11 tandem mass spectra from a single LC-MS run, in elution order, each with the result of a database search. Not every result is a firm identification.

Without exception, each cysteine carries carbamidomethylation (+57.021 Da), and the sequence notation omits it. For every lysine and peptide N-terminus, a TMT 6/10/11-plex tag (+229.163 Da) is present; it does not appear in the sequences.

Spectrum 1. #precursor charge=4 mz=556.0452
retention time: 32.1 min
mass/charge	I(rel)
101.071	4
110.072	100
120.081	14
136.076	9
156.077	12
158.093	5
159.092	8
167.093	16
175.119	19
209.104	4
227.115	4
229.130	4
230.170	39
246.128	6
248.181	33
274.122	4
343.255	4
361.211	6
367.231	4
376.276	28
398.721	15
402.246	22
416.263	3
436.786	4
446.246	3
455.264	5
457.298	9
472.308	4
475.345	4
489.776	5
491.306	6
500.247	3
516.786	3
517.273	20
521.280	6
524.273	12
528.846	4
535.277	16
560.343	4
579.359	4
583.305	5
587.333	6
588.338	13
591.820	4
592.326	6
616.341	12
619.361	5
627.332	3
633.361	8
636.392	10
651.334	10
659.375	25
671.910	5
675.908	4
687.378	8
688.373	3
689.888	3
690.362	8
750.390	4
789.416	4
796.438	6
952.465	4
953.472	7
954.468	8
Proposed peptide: INMAHLCIAGSHAVN(+0.98)GVAR
Probability: 99%
Not ruled out: none close
Elemental formula: C91[13C]4H158N29[15N]O27S2 | Neutral mass: 2220.152 Da | Residues whose order the peaks leave open: A9-H12, G16-A18
Peak annotations: 110.072: imm(H), 230.170: intact tag, 659.375: b4, 402.246: y4, 517.273: y5, 175.119: y1, 535.277: b7^2, 398.721: b5^2, 588.338: b3, 616.341: y6, 457.298: b2, 690.362: b11-H2O^2, 687.378: y7, 796.438: b5, 246.128: int. LC-CO, 592.326: b8^2 13C, 158.093: y1-NH3, 455.264: b6^2, 583.305: b8-NH3^2, 274.122: int. LC, 591.820: b8^2, 560.343: a3, 229.130: y2-NH3, 209.104: int. AH, 343.255: b1, 500.247: y5-NH3

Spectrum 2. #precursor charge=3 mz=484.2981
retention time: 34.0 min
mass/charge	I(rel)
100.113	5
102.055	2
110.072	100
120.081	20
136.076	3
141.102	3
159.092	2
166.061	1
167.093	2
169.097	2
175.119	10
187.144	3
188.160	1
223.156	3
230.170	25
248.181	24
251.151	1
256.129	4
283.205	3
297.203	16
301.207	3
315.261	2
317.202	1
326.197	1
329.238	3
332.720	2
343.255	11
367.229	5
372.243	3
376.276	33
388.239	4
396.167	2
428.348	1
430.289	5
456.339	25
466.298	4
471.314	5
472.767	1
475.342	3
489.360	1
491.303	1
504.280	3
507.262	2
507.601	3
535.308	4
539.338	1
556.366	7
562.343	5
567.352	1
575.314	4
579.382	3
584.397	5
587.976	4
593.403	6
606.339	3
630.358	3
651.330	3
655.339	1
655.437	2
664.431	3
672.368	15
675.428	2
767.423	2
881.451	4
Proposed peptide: LIHALPASLER picked at isotope +2
Probability: 99%
Not ruled out: none close
Elemental formula: C63[13C]4H114N17[15N]O17 | Protein match: fMet-Leu-Phe receptor (FPR1, P21462) | Position in protein: 312-322 | Neutral mass: 1449.872 Da (M+2 peak) | Residues whose order the peaks leave open: S8-E10
Peak annotations: 110.072: imm(H), 456.339: b2, 230.170: intact tag, 297.203: b3^2, 672.368: y6, 343.255: b1, 175.119: y1, 593.403: b3, 256.129: int. PAS, 575.314: y5, 504.280: y4, 141.102: int. PA-CO, 664.431: b4, 223.156: int. IH-CO, 169.097: int. PA, 102.055: imm(E), 315.261: a1, 332.720: b4^2, 655.339: y6-NH3, 251.151: int. IH, 428.348: a2

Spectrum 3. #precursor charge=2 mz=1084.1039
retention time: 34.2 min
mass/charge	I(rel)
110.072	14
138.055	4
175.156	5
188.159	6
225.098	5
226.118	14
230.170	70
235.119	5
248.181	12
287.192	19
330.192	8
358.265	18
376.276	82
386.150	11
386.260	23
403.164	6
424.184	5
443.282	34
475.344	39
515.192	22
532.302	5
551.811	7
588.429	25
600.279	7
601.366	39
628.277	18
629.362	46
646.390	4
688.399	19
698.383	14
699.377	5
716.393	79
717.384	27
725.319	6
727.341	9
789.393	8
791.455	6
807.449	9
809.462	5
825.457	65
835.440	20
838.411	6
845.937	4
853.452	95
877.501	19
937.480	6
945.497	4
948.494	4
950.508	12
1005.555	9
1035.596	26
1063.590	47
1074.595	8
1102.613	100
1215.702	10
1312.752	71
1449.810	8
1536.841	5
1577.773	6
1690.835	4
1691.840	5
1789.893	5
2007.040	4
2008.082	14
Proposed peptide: GVGWSHPLPQCEIVK picked at isotope +2
Probability: 99%
Not ruled out: none close
Elemental formula: C93[13C]8H159N23[15N]2O25S | Protein match: C4b-binding protein alpha chain (C4BPA, P04003) | Position in protein: 160-174 | Neutral mass: 2166.193 Da (M+2 peak) | Residues whose order the peaks leave open: C11-E12
Peak annotations: 1102.613: y7, 853.452: b6, 376.276: y1, 716.393: b5, 1312.752: y9, 230.170: intact tag, 825.457: a6, 1063.590: b8, 629.362: b4, 475.344: y2, 601.366: a4, 443.282: b3, 1035.596: a8, 588.429: y3, 386.260: b2, 515.192: int. PQCE, 835.440: b6-H2O, 287.192: b1, 688.399: a5, 877.501: y5, 358.265: a2, 628.277: int. PQCEI, 698.383: b5-H2O, 110.072: imm(H), 226.118: int. PQ, 950.508: b7, 386.150: int. PQC, 1215.702: y8, 727.341: int. PQCEIV, 1005.555: y6, 1074.595: precursor-NH3^2, 789.393: b12^2, 1449.810: y10, 551.811: y7^2, 1577.773: b12, 403.164: int. CEI, 1536.841: y11, 235.119: int. HP, 225.098: int. SH, 532.302: b8^2, 845.937: b13^2

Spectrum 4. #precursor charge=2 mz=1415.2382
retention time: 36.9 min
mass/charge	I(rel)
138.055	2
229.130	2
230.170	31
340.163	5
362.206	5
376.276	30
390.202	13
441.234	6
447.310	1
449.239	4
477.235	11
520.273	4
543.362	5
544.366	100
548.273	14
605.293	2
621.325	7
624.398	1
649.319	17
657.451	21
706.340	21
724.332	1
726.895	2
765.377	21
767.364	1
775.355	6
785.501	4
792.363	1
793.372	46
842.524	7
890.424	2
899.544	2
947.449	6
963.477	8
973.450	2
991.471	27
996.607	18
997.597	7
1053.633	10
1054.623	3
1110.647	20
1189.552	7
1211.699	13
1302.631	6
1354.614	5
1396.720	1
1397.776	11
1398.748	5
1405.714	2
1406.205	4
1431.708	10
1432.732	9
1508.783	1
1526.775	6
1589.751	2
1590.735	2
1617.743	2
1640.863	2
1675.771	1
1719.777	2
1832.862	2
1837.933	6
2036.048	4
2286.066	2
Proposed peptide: CSATGSPTPTLEWTGGPGGQLPAK picked at isotope +1
Probability: 99%
Not ruled out: none close
Elemental formula: C118[13C]8H200N30[15N]2O39S | Protein match: Basement membrane-specific heparan sulfate proteoglycan core protein (HSPG2, P98160) | Position in protein: 1887-1910 | Neutral mass: 2828.462 Da (M+1 peak) | Residues whose order the peaks leave open: P9-E12
Peak annotations: 544.366: y3, 793.372: b6, 230.170: intact tag, 376.276: y1, 991.471: b8, 765.377: a6, 657.451: y4, 706.340: b5, 1110.647: y10, 996.607: y8, 649.319: b4, 548.273: b3, 390.202: b1, 1211.699: y11, 477.235: b2, 1397.776: y12, 1431.708: b12, 1053.633: y9, 963.477: a8, 621.325: a4, 842.524: y6, 441.234: int. PTLE, 775.355: b6-H2O, 362.206: a1, 340.163: int. PGGQ, 785.501: y5, 449.239: a2, 520.273: a3, 1406.205: precursor-H2O^2 13C, 899.544: y7, 973.450: b8-H2O, 1405.714: precursor-H2O^2, 1832.862: b16, 890.424: b7, 447.310: y2

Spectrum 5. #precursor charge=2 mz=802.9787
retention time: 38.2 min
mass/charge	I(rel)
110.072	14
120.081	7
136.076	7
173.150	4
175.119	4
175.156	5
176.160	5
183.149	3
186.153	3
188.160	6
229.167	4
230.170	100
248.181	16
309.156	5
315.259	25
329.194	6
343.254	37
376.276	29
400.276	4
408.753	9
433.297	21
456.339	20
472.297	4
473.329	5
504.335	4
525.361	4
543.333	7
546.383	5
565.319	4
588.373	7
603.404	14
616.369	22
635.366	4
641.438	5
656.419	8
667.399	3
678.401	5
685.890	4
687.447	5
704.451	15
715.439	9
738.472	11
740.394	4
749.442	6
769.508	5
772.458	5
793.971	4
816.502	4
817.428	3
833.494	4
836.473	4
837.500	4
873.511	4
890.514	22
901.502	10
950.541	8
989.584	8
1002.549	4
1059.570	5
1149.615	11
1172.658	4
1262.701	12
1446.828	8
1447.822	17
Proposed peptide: ILCVGETGIGK
Probability: 60%
Not ruled out: ILCVGETGLGK (40%)
These differ only by I and L, which have the same mass.
Neutral mass: 1603.943 Da
Peak annotations for the leading candidate: 230.170: intact tag, 343.254: b1, 376.276: y1, 315.259: a1, 616.369: b3, 890.514: y7, 433.297: y2, 456.339: b2, 704.451: y5, 603.404: y4, 1262.701: y10, 1149.615: y9, 901.502: b6, 715.439: b4, 989.584: y8, 588.373: a3, 546.383: y3, 772.458: b5, 1059.570: b8, 687.447: a4, 1002.549: b7, 1172.658: b9, 833.494: y6, 873.511: a6, 793.971: precursor-H2O^2

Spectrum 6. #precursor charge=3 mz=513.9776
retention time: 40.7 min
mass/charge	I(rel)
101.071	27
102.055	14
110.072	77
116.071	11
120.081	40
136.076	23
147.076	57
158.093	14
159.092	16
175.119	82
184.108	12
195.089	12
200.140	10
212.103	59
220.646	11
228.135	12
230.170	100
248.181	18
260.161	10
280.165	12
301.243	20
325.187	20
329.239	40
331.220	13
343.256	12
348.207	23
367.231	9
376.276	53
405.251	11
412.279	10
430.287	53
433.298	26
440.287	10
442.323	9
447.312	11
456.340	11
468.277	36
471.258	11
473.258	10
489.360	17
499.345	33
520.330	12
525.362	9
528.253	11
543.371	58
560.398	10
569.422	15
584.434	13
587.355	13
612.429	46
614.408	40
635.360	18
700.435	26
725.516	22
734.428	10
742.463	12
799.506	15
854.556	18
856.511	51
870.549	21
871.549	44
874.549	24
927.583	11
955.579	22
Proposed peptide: THNLKAGPSR picked at isotope +1
Probability: 50%
Not ruled out: VTLTCKGFR (5%)
Different peptides fit this precursor.
Neutral mass: 1538.911 Da (M+1 peak)
Peak annotations for the leading candidate: 230.170: intact tag, 175.119: y1, 110.072: imm(H), 468.277: b2, 348.207: b4^2, 158.093: y1-NH3, 331.220: b1, 440.287: a2

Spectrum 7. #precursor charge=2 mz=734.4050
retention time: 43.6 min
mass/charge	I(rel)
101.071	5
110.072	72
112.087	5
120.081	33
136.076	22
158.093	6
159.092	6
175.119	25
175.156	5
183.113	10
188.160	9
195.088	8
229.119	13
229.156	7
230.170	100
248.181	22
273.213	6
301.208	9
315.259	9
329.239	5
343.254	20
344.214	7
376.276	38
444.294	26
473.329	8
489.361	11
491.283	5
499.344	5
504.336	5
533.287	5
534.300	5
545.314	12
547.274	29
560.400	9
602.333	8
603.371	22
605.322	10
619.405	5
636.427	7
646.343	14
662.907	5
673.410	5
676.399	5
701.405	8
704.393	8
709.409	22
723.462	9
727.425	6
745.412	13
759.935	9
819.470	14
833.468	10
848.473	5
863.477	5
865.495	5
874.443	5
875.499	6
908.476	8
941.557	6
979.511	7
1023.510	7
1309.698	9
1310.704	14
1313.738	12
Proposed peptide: GGFNVFGDGLVR picked at isotope +1
Probability: 99%
Not ruled out: none close
Elemental formula: C64[13C]4H104N17[15N]O18 | Protein match: Mesenteric estrogen-dependent adipogenesis protein (MEDAG, Q5VYS4) | Position in protein: 68-79 | Neutral mass: 1466.795 Da (M+1 peak) | Residues whose order the peaks leave open: G1-G2, F6-G7, G9-V11
Peak annotations: 230.170: intact tag, 120.081: imm(F), 444.294: y4, 175.119: y1, 605.322: b4, 908.476: b7, 704.393: b5, 344.214: b2, 1023.510: b8, 158.093: y1-NH3, 491.283: b3, 676.399: a5, 112.087: imm(R-NH3)

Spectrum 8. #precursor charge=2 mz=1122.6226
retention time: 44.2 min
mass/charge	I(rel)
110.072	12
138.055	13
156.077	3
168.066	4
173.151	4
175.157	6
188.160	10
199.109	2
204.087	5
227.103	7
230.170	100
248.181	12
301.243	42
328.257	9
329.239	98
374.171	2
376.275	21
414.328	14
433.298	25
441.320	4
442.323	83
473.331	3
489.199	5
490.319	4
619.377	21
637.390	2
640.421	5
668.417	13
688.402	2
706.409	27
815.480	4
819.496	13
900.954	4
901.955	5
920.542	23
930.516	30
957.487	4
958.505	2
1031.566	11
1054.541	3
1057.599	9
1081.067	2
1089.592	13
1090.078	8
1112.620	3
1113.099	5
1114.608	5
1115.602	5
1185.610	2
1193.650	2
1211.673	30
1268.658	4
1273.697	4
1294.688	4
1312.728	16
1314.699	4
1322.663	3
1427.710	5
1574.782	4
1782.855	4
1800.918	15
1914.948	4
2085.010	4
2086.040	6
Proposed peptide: VLPEFDTPGHTLSWGK picked at isotope +2
Probability: 99%
Not ruled out: none close
Elemental formula: C99[13C]8H162N22[15N]2O28 | Protein match: Beta-hexosaminidase subunit beta (HEXB, P07686) | Position in protein: 285-300 | Neutral mass: 2243.231 Da (M+2 peak) | Residues whose order the peaks leave open: P3-E4
Peak annotations: 230.170: intact tag, 329.239: b1, 442.323: b2, 301.243: a1, 1211.673: y9, 930.516: b6, 706.409: y4, 433.298: y2, 920.542: y6, 376.275: y1, 619.377: y3, 1312.728: y10, 1800.918: y14, 414.328: a2, 819.496: y5, 668.417: b4, 110.072: imm(H), 1031.566: b7, 1057.599: y7, 227.103: int. PE, 1113.099: precursor-NH3^2, 489.199: int. PEFD, 1115.602: y8 13C, 1114.608: y8, 640.421: a4, 815.480: b5, 900.954: y14^2, 1112.620: precursor-H2O^2, 374.171: int. PEF, 199.109: int. TP, 688.402: y4-H2O, 1193.650: y9-H2O

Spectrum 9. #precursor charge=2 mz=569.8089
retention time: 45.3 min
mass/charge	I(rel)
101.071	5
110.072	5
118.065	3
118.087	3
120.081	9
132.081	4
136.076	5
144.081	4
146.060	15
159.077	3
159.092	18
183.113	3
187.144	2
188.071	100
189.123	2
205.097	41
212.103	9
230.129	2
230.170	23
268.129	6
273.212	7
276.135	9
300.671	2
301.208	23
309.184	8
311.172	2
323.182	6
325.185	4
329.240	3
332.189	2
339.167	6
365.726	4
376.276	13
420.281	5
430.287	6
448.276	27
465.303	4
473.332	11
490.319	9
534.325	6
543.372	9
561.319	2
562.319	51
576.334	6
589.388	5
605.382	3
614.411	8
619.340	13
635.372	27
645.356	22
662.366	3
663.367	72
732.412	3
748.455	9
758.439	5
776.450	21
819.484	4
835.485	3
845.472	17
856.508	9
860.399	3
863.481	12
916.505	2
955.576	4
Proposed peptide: AFNTISAW
Probability: 99%
Not ruled out: none close
Elemental formula: C51[13C]4H80N11[15N]O14 | Protein match: Metalloreductase STEAP4 (STEAP4, Q687X5) | Position in protein: 133-140 | Neutral mass: 1137.603 Da | Specificity: one end was not made by the enzyme | Residues whose order the peaks leave open: none
Peak annotations: 663.367: b4, 562.319: b3, 205.097: y1, 448.276: b2, 635.372: a4, 230.170: intact tag, 301.208: b1, 645.356: b4-H2O, 776.450: b5, 159.092: imm(W), 845.472: b6-H2O, 863.481: b6, 276.135: y2, 748.455: a5, 120.081: imm(F), 273.212: a1, 534.325: a3, 420.281: a2, 758.439: b5-H2O, 835.485: a6, 159.077: int. SA, 916.505: b7-H2O

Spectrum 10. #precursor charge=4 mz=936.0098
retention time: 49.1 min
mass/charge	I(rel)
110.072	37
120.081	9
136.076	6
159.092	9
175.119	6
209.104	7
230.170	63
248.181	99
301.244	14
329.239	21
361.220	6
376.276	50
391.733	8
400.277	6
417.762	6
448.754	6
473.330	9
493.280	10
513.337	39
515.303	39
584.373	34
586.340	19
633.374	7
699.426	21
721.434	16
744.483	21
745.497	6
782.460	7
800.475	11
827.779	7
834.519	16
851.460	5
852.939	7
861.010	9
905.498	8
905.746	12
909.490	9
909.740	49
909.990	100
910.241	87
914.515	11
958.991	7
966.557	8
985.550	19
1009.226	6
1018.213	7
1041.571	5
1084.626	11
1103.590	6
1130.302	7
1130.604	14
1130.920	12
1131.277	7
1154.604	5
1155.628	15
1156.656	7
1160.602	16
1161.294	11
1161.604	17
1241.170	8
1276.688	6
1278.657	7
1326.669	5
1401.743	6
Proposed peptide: VADALTNAVAHVDDM(+15.99)PNALSALSDLHAHKLR picked at isotope +1
Probability: 70%
Not ruled out: VADALTNAVAHVDDMP(+15.99)NALSALSDLHAHKLR picked at isotope +1 (15%)
The peaks do not settle the modification site.
Protein match: Hemoglobin subunit alpha (HBA1, P69905) | Position in protein: 63-93 | Neutral mass: 3740.010 Da (M+1 peak)
Peak annotations for the leading candidate: 230.170: intact tag, 515.303: b3, 110.072: imm(H), 329.239: b1, 699.426: b5, 586.340: b4, 985.550: b8, 301.244: a1, 914.515: b7, 1084.626: b9, 800.475: b6, 782.460: b6-H2O, 400.277: b2, 175.119: y1

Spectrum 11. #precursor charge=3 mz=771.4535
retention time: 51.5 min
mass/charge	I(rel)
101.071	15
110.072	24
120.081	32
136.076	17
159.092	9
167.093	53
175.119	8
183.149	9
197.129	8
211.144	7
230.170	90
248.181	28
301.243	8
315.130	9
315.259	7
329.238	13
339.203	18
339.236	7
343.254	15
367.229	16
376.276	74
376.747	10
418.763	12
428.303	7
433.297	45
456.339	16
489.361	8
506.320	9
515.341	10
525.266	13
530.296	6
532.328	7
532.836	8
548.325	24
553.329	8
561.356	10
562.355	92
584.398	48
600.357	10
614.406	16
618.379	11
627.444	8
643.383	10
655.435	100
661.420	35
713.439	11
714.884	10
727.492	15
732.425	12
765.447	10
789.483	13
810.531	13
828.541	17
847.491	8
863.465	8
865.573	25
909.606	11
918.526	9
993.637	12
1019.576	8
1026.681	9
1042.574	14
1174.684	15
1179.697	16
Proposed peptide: LLQAPLQADLTEQVWK picked at isotope +1
Probability: 99%
Not ruled out: none close
Elemental formula: C101[13C]8H177N23[15N]2O29 | Protein match: Scavenger receptor class A member 5 (SCARA5, Q6ZMJ2) | Position in protein: 112-127 | Neutral mass: 2311.339 Da (M+1 peak) | Residues whose order the peaks leave open: P5-L6, A8-D9
Peak annotations: 655.435: b4, 562.355: y2, 230.170: intact tag, 376.276: y1, 584.398: b3, 661.420: y3, 865.573: b6, 339.203: int. PLQ, 456.339: b2, 1179.697: b9, 101.071: imm(Q), 343.254: b1, 525.266: int. PLQAD, 789.483: y4, 993.637: b7, 765.447: precursor-NH3^3, 714.884: y10-H2O^2, 159.092: imm(W), 918.526: y5, 315.130: int. QAD, 183.149: int. PL-CO, 1019.576: y6, 627.444: a4, 211.144: int. PL, 315.259: a1

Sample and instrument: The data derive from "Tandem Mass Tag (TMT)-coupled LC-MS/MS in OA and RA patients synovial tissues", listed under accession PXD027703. The origin of the sample is Homo sapiens. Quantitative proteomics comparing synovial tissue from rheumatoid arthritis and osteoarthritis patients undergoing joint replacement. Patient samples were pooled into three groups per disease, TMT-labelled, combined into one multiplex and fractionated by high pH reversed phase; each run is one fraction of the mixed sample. Experimental condition: run type: fraction series; material: synovial tissue; mixed groups: rheumatoid arthritis pools and osteoarthritis pools; extract: high pH reversed-phase peptide fraction. The protease used was trypsin. Peptides were fragmented with HCD and the spectra were recorded on Q Exactive.